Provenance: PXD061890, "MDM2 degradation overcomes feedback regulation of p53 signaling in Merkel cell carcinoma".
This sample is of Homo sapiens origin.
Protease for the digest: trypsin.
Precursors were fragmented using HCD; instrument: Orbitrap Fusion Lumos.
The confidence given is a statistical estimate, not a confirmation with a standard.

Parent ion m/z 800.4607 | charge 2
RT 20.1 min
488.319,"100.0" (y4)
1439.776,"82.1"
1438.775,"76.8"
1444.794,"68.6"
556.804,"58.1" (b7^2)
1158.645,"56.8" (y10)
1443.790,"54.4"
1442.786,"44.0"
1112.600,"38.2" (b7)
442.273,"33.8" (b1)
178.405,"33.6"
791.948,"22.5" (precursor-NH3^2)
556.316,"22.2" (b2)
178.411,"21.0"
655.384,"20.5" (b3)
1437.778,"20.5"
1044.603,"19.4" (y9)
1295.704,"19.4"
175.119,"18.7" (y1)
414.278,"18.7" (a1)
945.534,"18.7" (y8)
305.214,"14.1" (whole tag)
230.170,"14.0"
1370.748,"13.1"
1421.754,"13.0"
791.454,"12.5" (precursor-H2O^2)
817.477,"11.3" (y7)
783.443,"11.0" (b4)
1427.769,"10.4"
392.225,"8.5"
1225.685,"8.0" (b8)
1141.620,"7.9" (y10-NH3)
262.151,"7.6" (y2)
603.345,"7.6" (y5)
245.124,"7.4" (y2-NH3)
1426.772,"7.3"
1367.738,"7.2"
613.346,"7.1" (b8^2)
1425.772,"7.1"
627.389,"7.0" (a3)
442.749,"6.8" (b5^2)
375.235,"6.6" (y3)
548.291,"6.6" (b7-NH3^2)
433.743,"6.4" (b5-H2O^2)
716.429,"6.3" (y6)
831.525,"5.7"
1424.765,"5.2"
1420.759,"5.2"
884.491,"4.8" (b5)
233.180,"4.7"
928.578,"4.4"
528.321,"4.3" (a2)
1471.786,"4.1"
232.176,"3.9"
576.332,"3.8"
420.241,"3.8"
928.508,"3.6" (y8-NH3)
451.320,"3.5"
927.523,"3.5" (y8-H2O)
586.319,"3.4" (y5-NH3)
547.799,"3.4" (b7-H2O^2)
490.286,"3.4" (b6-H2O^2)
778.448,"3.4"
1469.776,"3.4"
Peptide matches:
* [TMTpro]-HNVQTLDIISR | high, 99%
PTMs: a TMTpro tag on the N-terminus
Error: +0.2 ppm
Share of listed intensity explained: 52%
Bond coverage: 10 of 10
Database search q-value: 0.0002
Protein: Amidophosphoribosyltransferase (PPAT, Q06203)
Protein positions: 261-271
Neutral mass: 1598.907 Da
Stretches of unproven order: none